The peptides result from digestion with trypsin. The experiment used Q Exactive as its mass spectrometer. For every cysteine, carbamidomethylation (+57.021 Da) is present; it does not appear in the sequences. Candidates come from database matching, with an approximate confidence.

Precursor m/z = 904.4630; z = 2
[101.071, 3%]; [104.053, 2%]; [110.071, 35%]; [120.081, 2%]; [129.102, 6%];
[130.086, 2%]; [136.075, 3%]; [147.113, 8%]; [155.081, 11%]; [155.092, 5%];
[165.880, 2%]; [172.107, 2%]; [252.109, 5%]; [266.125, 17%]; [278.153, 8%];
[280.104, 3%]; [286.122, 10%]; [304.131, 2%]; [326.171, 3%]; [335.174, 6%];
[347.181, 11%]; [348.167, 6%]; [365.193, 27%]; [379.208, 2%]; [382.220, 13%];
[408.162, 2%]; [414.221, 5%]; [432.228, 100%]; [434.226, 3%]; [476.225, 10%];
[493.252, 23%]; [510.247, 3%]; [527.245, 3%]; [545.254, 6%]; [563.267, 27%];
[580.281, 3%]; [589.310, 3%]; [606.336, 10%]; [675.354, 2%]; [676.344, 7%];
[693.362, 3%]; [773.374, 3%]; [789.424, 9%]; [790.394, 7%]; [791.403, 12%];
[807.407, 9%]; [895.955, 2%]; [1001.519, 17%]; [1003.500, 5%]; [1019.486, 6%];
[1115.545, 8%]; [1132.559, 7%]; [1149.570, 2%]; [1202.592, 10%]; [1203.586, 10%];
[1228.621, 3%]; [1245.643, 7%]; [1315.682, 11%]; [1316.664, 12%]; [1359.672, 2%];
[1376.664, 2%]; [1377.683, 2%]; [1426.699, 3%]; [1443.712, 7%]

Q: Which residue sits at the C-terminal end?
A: Lysine, K.

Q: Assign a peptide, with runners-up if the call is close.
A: LNHQLSNPDLIMPGMK (confidence 99%)

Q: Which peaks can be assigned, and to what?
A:
imm. Q 101.07
imm. M 104.05
imm. H 110.07
y1-18 129.10
y1-17 130.09
y1 147.11
PG internal 155.08
NH internal 252.11
HQ internal 266.13
y2 278.15
MPG internal 286.12
PDL internal 326.17
y3 335.17
b3-18 347.18
b3-17 348.17
b3 365.19
HQL internal 379.21
y4 432.23
b4-17 476.23
b4 493.25
b9^2 510.25
y5 563.27
b5-17 589.31
b5 606.34
b6-18 675.35
y6 676.34
b6 693.36
y7 789.42
b7-17 790.39
b7 807.41
parent-17^2 895.96
y9 1001.52
b9 1019.49
y10 1115.55
b10 1132.56
y11 1202.59
y11 M+1 1203.59
b11-17 1228.62
b11 1245.64
y12 1315.68
b12-17 1359.67
y13-17 1426.70
y13 1443.71

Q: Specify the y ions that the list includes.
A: y1, y2, y3, y4, y5, y6, y7, y9, y10, y11, y12 and y13.

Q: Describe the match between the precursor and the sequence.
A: With a calculated m/z of 904.4633, the error comes to -0.3 ppm.